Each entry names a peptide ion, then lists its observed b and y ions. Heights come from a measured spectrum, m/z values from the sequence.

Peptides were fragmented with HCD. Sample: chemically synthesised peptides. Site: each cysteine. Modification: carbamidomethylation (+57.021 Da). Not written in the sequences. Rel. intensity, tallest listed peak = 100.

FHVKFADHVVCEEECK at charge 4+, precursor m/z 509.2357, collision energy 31
147.113|30[y1] 256.653|3[b4 2+]
285.135|72[b2] 307.143|51[y2]
328.168|7[b8 3+] 361.191|6[b9 3+]
384.203|29[b3] 394.214|4[b10 3+]
427.655|9[y6 2+] 436.186|24[y3]
447.557|5[b11 3+] 491.748|100[b8 2+]
512.298|4[b4] 541.283|99[b9 2+]
565.229|37[y4] 583.936|2[y14 3+]
590.817|51[b10 2+] 629.622|7[y15 3+]
670.832|18[b11 2+] 688.284|3[y11 2+]
694.271|26[y5] 730.404|3[b6]
735.353|11[b12 2+] 761.819|7[y12 2+]
799.875|5[b13 2+] 825.866|3[y13 2+]
845.430|4[b7] 854.302|40[y6]
953.370|12[y7] 982.489|5[b8]

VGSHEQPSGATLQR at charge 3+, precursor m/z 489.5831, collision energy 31
157.097|14[b2] 175.119|16[y1]
259.158|7[y4 2+] 303.178|18[y2]
319.648|5[b6 2+] 368.175|2[b7 2+]
381.188|5[b4] 411.691|6[b8 2+]
415.230|19[y8 2+] 416.262|26[y3]
440.201|3[b9 2+] 510.231|13[b5]
517.309|50[y4] 588.346|19[y5]
612.310|2[y11 2+] 638.289|66[b6]
645.368|100[y6] 684.337|11[y13 2+]
732.400|35[y7] 829.453|26[y8]
879.396|9[b9] 950.433|3[b10]
957.511|2[y9]

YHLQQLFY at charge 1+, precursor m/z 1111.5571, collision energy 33
182.081|3[y1] 301.130|100[b2]
329.150|4[y2] 414.214|78[b3]
542.272|37[b4] 670.331|46[b5]
783.415|39[b6] 930.483|17[b7]
948.494|8[y7]

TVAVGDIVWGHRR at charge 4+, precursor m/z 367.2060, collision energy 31
175.119|34[y1] 201.123|36[b2]
234.643|3[y3 2+] 263.154|17[y4 2+]
272.160|27[b3] 356.194|100[y5 2+]
371.229|4[b4] 405.728|83[y6 2+]
428.250|4[b5] 462.270|28[y7 2+]
468.279|2[y3] 519.783|5[y8 2+]
525.300|9[y4] 543.277|7[b6]
548.294|38[y9 2+] 597.828|4[y10 2+]
633.347|1[y11 2+] 711.380|2[y5]

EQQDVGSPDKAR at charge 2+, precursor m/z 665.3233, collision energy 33
175.119|9[y1] 246.156|6[y2]
258.108|19[b2] 365.696|1[y7 2+]
374.251|18[y3] 386.167|3[b3]
415.230|10[y8 2+] 472.743|3[y9 2+]
489.278|2[y4] 501.194|6[b4]
536.773|16[y10 2+] 586.331|32[y5]
600.262|4[b5] 600.802|4[y11 2+]
673.363|15[y6] 730.384|100[y7]
744.316|1[b7] 829.453|31[y8]
944.480|32[y9] 1072.538|26[y10]